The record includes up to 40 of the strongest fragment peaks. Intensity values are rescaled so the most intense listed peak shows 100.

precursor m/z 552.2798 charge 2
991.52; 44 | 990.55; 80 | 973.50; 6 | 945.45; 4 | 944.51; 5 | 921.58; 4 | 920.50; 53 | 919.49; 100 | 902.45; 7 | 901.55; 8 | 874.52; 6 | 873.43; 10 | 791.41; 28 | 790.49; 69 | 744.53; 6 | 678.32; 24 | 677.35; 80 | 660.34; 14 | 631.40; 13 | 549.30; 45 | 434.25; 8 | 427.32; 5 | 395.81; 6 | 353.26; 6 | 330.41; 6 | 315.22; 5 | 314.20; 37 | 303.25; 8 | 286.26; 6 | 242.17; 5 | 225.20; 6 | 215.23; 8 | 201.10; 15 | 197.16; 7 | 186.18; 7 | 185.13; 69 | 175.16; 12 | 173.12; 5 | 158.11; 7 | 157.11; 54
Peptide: IAELQS[Formyl]MQR
Match probability: 90%
Chemical formula: C45H78N14O16S; Theoretical neutral mass: 1102.5441 Da; Mass error: +0.9 ppm; Backbone bonds with an ion: 8 of 8; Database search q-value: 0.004; Measured neutral mass: 1102.545 Da; Order not shown by the fragments: none
Interpreted peaks:
991.52; 44 <y8 isotope> | 990.55; 80 <y8> | 973.50; 6 <y8-NH3> | 945.45; 4 <none> | 944.51; 5 <none> | 921.58; 4 <none> | 920.50; 53 <y7 isotope> | 919.49; 100 <y7> | 902.45; 7 <none> | 901.55; 8 <y7-H2O or a8> | 874.52; 6 <none> | 873.43; 10 <none> | 791.41; 28 <y6 isotope> | 790.49; 69 <y6> | 744.53; 6 <none> | 678.32; 24 <y5 isotope> | 677.35; 80 <y5> | 660.34; 14 <y5-NH3> | 631.40; 13 <none> | 549.30; 45 <y4> | 434.25; 8 <y3> | 427.32; 5 <b4> | 395.81; 6 <y6²⁺> | 353.26; 6 <none> | 330.41; 6 <none> | 315.22; 5 <none> | 314.20; 37 <b3> | 303.25; 8 <y2> | 286.26; 6 <none> | 242.17; 5 <none> | 225.20; 6 <none> | 215.23; 8 <none> | 201.10; 15 <none> | 197.16; 7 <none> | 186.18; 7 <none> | 185.13; 69 <b2> | 175.16; 12 <y1> | 173.12; 5 <none> | 158.11; 7 <none> | 157.11; 54 <a2 or y1-H2O>

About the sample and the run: Protease used: trypsin. Run on Orbitrap Fusion, fragmented with HCD. Expect fragment mass errors of up to 0.5 m/z.